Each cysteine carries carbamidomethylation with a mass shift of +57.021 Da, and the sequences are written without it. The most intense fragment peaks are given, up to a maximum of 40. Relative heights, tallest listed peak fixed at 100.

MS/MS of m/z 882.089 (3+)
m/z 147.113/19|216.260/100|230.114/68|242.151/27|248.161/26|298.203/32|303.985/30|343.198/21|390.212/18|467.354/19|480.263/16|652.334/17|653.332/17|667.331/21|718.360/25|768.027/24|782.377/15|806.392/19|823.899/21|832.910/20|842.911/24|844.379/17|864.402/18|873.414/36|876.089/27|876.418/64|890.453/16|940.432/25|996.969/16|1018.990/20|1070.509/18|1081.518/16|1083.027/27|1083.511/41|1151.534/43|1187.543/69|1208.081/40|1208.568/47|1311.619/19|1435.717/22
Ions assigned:
ion	m/z
y1 +K	147.113
y2 +T	248.161
y5 +FQE	652.334
y9	1081.518
y11 +TE	1311.619
y19(2+)	1151.534
y19(3+)	768.027
y20(2+) +L	1208.081
b2 +TQ	230.114
b3 +L	343.198
b4 +H	480.263
b11(2+)	667.331
b13(2+) +TE	782.377
b16(2+) +NSD	940.432
b17(2+) +I	996.969
b18(2+) +F	1070.509
prec-H2O(3+)	876.089
prec-NH3(3+)	876.418
int QL	242.151
What it could be:
- TQLHEERPDVQTENSDIFQETK	90%
Mods: none
Calculated mass: 2643.2413 Da
Matched intensity: 45%
Backbone bonds with an ion: 10 of 21
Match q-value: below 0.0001
Protein match: Thyroid hormone receptor interactor 11 (TRIP11, A0A3Q1MQ84)
Species: Bos taurus
Stretches of unproven order: T1-Q2, E5-Q11, T12-E13, N14-D16, Q19-E20

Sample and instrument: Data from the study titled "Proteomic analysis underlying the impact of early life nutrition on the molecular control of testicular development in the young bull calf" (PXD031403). The sample material stems from Bos taurus. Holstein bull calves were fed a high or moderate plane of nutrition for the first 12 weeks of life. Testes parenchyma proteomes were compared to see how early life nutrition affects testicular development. Experimental condition: material: testes parenchyma. Digestion protease: trypsin. Measured on Q Exactive (HCD).